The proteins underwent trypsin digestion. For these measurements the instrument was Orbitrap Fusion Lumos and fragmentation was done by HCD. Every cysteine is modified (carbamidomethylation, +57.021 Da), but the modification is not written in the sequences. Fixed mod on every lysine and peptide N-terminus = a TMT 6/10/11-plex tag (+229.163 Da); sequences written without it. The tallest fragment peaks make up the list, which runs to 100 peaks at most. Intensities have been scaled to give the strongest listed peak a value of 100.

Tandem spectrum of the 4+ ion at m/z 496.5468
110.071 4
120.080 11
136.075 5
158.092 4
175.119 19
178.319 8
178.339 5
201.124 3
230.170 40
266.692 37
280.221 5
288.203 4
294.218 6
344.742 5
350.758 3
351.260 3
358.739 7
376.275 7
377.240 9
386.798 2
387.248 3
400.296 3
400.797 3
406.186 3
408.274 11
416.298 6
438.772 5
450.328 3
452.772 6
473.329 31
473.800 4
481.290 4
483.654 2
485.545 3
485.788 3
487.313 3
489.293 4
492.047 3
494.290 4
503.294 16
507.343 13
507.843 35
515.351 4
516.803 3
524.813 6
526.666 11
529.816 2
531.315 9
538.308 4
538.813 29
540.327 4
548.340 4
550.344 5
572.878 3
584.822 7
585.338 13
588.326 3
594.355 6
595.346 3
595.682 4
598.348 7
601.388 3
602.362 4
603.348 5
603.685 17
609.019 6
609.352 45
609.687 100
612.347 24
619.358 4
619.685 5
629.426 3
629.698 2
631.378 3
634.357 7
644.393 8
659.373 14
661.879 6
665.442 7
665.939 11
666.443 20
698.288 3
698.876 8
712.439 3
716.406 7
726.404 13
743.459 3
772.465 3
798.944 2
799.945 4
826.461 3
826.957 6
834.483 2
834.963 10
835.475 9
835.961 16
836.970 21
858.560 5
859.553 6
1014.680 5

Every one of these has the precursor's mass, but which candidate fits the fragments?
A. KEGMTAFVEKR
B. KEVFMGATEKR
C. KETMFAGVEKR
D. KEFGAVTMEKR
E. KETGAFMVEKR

Best fit: A

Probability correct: 0.99
Annotation: 120.080 immonium F; 158.092 y1-NH3; 175.119 y1; 230.170 tag ion; 266.692 y2++; 294.218 b1++; 358.739 b2++; 387.248 b3++; 452.772 b4++; 481.290 y6-NH3++; 492.047 p-H2O++++; 494.290 b5-H2O++; 503.294 b5++; 515.351 y2-NH3; 531.315 y7-H2O++; 538.813 b6++; 540.327 y7++; 603.348 b7-H2O++; 603.685 b10+++; 612.347 b7++; 634.357 y9++; 644.393 y3-NH3; 661.879 b8++; 698.876 y10++; 726.404 b9++; 743.459 y4-NH3